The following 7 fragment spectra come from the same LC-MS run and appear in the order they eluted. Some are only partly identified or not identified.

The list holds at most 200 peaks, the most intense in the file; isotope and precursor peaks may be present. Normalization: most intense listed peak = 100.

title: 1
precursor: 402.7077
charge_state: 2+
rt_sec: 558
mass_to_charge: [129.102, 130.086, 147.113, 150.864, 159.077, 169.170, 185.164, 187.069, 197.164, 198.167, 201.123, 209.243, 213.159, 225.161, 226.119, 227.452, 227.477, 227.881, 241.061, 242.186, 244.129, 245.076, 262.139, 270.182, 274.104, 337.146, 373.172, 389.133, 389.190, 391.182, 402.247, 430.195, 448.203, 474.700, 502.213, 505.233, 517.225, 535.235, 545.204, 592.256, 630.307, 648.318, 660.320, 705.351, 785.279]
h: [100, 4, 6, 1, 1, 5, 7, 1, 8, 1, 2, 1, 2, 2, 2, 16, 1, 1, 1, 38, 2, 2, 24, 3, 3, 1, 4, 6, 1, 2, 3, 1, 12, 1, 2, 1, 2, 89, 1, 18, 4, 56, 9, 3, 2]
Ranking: unidentified

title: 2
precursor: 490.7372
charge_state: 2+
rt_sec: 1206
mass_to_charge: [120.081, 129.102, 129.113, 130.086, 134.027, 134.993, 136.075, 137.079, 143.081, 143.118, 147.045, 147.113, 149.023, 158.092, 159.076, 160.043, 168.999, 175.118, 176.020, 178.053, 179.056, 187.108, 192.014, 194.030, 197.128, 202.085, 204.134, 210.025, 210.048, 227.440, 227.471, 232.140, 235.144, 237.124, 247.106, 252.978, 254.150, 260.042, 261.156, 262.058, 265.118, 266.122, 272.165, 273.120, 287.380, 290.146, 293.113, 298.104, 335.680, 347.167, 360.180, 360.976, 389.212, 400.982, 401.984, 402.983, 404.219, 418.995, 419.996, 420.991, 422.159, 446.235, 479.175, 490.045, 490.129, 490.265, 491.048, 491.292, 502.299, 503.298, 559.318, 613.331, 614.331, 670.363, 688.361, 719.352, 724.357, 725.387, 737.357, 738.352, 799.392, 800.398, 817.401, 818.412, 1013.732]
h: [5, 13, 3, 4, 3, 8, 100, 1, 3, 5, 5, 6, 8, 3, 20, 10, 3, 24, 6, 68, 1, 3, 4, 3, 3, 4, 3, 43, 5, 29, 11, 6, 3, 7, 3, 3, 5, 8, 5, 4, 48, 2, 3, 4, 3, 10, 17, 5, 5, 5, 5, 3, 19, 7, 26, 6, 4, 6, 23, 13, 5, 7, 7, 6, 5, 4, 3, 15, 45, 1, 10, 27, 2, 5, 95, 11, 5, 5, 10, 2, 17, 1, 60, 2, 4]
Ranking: {"YEE[+57.0215]IVDR": "75%", "another sequence or form": "25%"}
Annotated peaks: immonium Y 136.075, y5 688.361, y6 817.401, a2 265.118, y4 502.299, y1 175.118, y3 389.212, y6-H2O 799.392, b2 293.113, y2 290.146, b3 479.175, y5-H2O^2 335.680, y2-NH3 273.120, y1-NH3 158.092, immonium R 129.113, a2 M+1 266.122, y6-H2O M+1 800.398, y4 M+1 503.298, immonium Y M+1 137.079

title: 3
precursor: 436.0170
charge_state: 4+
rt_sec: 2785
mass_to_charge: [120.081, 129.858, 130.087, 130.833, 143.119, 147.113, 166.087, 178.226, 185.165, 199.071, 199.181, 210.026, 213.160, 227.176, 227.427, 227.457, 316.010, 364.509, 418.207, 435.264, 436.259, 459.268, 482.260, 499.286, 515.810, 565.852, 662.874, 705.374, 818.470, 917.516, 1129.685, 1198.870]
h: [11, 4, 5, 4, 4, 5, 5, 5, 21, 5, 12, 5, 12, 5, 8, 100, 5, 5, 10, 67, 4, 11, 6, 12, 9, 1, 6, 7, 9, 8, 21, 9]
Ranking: {"LLGNTIVIVLGH[+57.0215]HLGK": "35%", "LLGNTIVIVLGHH[+57.0215]LGK": "35%", "another sequence or form": "30%"}
The fragments leave the site open.
Annotated peaks (top candidate): y10 1129.685, b5 499.286, a2 199.181, y8^2 459.268, y7 818.470, y9^2 515.810, y8 917.516, y6 705.374, b5-NH3 482.260, y1 147.113, b2 227.176, y1-NH3 130.087

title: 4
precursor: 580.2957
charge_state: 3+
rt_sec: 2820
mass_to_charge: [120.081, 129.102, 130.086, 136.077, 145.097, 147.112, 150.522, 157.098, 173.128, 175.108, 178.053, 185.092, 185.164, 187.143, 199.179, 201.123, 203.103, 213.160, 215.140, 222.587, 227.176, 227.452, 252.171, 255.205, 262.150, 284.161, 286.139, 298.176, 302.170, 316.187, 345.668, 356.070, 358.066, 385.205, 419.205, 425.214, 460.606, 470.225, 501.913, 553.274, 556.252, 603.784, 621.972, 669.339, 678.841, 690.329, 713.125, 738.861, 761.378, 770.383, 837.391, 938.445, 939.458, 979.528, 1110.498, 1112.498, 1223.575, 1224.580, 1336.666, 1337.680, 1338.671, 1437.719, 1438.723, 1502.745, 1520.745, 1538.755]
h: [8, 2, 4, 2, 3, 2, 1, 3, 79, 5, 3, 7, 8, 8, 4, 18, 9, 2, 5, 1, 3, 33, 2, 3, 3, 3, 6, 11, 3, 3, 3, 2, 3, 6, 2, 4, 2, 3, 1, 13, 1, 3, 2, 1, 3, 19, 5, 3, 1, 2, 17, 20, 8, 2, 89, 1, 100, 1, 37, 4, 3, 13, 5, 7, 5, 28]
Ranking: {"SITTIID[+57.0215]TFHQYSR": "90%"}
Annotated peaks: y9 1223.575, y8 1110.498, a2 173.128, y10 1336.666, y12 1538.755, y7 938.445, y5 690.329, b2 201.123, y6 837.391, y4 553.274, y11 1437.719, int. ITT-H2O 298.176, int. TT 203.103, int. IT-CO 187.143, immonium F 120.081, int. TT-H2O 185.092, int. ID[+57.0215] 286.139, b4-H2O 385.205, y11 M+1 1438.723, y12-H2O 1520.745, int. IT 215.140, int. TT-CO 175.108, y3 425.214, int. II-CO 199.179, y10 M+1 1337.680, int. ITT 316.187, y5^2 345.668, b3 302.170, int. II 227.176, b3-H2O 284.161, y2 262.150, y9-NH3^2 603.784, y6^2 419.205, immonium Y 136.077, y9 M+1 1224.580

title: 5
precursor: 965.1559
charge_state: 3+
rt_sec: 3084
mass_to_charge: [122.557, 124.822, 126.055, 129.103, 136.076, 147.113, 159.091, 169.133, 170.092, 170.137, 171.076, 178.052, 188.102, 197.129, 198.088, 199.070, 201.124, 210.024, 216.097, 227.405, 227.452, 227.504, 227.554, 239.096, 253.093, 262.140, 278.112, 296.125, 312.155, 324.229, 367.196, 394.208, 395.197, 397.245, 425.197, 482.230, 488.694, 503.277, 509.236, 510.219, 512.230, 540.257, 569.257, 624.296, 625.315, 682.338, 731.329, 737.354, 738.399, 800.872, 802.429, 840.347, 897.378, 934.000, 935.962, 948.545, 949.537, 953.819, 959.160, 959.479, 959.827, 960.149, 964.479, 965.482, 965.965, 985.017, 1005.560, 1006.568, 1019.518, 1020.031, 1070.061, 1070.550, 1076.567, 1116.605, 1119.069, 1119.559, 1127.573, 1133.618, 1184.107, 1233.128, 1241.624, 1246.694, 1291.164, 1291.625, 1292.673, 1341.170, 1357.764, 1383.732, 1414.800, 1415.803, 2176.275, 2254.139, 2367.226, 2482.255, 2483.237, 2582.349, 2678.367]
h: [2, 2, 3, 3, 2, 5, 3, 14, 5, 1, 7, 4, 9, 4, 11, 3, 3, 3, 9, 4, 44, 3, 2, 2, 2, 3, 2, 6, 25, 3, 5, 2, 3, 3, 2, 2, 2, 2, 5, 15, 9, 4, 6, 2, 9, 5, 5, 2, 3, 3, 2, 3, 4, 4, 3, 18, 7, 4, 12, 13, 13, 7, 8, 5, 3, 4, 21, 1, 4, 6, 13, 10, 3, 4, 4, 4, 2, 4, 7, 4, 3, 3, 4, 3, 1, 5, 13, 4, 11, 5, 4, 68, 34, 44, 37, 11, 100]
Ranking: unidentified

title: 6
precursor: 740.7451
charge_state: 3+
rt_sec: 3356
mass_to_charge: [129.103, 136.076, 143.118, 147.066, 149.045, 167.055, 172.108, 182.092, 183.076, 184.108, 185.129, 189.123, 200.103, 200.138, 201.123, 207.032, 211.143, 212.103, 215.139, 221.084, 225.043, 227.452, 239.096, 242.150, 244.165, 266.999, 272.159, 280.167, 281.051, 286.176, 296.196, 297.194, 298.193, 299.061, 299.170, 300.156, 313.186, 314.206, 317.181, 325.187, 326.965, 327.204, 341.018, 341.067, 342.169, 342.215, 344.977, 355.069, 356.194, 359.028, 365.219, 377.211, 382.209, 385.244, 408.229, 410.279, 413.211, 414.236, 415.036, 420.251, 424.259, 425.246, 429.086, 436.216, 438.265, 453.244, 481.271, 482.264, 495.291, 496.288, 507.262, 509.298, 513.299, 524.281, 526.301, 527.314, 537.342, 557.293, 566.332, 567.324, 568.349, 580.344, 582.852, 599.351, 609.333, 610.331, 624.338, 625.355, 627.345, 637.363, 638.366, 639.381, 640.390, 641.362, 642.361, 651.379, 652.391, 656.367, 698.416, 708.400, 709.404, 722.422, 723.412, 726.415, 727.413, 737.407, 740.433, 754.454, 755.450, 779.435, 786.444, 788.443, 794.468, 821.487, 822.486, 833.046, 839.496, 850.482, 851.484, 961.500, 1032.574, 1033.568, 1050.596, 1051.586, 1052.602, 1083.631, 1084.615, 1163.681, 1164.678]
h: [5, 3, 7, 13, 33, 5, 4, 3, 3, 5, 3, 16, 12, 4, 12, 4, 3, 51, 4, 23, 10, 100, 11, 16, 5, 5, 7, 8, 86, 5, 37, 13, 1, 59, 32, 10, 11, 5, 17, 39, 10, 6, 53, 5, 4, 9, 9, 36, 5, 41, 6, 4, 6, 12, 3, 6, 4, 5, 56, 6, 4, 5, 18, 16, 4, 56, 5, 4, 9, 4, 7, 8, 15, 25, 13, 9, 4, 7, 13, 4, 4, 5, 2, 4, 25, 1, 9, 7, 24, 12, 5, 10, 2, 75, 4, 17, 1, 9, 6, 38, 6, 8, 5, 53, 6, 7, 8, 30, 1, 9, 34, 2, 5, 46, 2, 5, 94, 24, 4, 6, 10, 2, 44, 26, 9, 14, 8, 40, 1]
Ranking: {"[+57.0215]-TLLGDVPVVADPTVPNVTVTR": "40%", "another sequence or form": "60%"}
Annotated peaks: y7 786.444, y10 1083.631, b3 385.244, b6 656.367, b5 557.293, b2 272.159, a2 244.165, b4-H2O 424.259

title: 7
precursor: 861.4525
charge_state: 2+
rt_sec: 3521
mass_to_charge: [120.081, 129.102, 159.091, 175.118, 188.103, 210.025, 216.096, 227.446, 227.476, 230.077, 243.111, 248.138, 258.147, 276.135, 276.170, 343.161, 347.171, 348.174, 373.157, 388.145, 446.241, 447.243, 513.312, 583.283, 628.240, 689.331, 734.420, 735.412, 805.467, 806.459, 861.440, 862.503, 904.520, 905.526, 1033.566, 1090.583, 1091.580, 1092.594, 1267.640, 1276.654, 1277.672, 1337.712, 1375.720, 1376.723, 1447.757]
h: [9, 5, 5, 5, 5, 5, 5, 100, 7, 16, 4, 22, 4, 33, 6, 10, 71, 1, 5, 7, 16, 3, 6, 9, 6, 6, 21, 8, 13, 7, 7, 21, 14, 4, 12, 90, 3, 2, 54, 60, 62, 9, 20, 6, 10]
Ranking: {"[+57.0215]-AFAVWGEVAPLTFTR": "70%", "another sequence or form": "30%"}
Annotated peaks: y10 1090.583, b3 347.171, y11 1276.654, b2 276.135, a2 248.138, y6 734.420, y12 1375.720, b4 446.241, y8 904.520, y7 805.467, y9 1033.566, immonium F 120.081, y12 M+1 1376.723, b6 689.331, y2 276.170, y1 175.118, immonium W 159.091, y8 M+1 905.526, y10 M+1 1091.580, b4 M+1 447.243, b3 M+1 348.174

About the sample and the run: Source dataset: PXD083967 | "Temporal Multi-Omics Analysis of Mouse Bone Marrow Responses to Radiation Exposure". Biological source: Mus musculus. Recorded for this sample: strain: C57BL/6; material: bone marrow; method: proteomics LC-MS/MS, Orbitrap Exploris 240. Proteins were digested with trypsin.